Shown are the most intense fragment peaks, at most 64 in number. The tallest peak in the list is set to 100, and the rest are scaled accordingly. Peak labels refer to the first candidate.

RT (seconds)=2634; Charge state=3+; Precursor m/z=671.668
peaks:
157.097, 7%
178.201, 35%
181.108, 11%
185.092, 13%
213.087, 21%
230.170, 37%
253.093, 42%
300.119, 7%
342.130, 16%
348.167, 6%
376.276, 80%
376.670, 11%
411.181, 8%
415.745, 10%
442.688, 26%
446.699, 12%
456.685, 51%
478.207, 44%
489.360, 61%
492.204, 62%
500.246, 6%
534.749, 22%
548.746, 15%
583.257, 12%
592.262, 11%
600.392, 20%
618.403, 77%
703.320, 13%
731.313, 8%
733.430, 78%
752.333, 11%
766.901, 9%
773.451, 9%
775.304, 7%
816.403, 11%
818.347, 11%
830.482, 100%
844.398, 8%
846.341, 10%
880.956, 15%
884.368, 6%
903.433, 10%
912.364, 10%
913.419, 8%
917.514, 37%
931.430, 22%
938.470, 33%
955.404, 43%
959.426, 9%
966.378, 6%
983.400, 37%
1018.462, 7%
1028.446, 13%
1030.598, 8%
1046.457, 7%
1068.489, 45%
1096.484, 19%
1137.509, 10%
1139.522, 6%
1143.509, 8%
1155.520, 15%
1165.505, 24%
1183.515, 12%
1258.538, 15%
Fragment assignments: int SP-CO at 157.097; int SP at 185.092; int PD at 213.087; tag ion at 230.170; b2 at 253.093; int SPD at 300.119; int PDE at 342.130; b3-H2O at 348.167; y1 at 376.276; b6(2+) at 376.670; y5(2+) at 415.745; b7(2+) at 456.685; y2 at 489.360; b8(2+) at 492.204; int DLDR at 500.246; b9(2+) at 548.746; b10-H2O(2+) at 583.257; b10(2+) at 592.262; y3-H2O at 600.392; y3 at 618.403; y4 at 733.430; b6 at 752.333; y11(2+) at 766.901; y5 at 830.482; y13(2+) at 880.956; a7 at 884.368; b7 at 912.364; y6 at 917.514; y14(2+) at 938.470; a8 at 955.404; b8-NH3 at 966.378; b8 at 983.400; y7 at 1030.598; a9 at 1068.489; b9 at 1096.484; a10 at 1155.520; b10-H2O at 1165.505; b10 at 1183.515
Rank 1: HDLDRDC[Carbamidomethyl]ALSPDELK[TMT6plex] (99%)
Explained intensity: 75% | From protein: Mitochondrial Rho GTPase 1 (Rhot1, Q8BG51) | Protein's organism: Mus musculus | Neutral mass: 2011.982 Da

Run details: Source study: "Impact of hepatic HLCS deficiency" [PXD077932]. Sample organism: Mus musculus. Sample conditions: run type: fraction series; material: liver; genotype: Hlcs floxed; time: 24 h fasted; tmt mix: eGFP-injected control and iCre-injected Hlcs liver knockout; fraction: 3. Proteolysis: trypsin. Spectra from Orbitrap Fusion Lumos, fragmentation method HCD.